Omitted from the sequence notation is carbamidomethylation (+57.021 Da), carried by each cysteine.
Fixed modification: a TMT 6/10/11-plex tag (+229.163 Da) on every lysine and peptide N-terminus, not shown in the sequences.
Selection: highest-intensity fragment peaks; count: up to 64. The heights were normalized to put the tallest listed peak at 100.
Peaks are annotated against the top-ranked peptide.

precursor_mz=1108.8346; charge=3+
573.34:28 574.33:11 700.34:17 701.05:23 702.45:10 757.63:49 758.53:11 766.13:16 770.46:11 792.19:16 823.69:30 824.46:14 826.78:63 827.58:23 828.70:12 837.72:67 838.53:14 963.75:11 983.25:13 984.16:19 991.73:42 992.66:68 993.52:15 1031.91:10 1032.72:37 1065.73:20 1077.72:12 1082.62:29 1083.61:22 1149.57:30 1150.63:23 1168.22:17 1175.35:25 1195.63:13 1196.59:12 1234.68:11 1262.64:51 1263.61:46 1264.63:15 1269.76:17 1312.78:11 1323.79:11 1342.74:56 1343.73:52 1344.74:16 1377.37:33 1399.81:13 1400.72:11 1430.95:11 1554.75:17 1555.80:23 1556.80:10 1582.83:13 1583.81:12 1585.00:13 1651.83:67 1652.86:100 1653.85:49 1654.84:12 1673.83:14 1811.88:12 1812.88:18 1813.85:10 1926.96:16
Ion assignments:
1082.62: y(9)
1195.63: y(10)
1342.74: y(11)
1554.75: y(13)
1651.83: y(14)
826.78: y(14) 2+
1811.88: y(15)
963.75: y(16) 2+
1031.91: y(17) 2+
573.34: b(3)
702.45: b(4)
1149.57: b(8)
1262.64: b(9)
1399.81: b(10)
700.34: b(10) 2+
757.63: b(11) 2+
1673.83: b(12)
837.72: b(12) 2+
1065.73: b(16) 2+
1234.68: a(9)
574.33: b(3) M+1
1083.61: y(9) M+1
1150.63: b(8) M+1
1196.59: y(10) M+1
1263.61: b(9) M+1
1343.73: y(11) M+1
1400.72: b(10) M+1
Leading candidate: DIDECETGIHNCPPDFICQNTLGSFR (90%)
PTMs: only the fixed ones
Share of listed intensity explained: 49%
Cleavages seen: 11 of 25
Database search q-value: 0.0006
Protein's organism: Mus musculus
Observed mass: 3323.482 Da

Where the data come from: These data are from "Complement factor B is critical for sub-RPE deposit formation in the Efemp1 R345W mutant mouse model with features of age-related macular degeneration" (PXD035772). The sample under study is from Mus musculus. Cleaved with trypsin. The instrument was Orbitrap Fusion Lumos, and the fragmentation method was CID. Fragment tolerance: 0.5 m/z.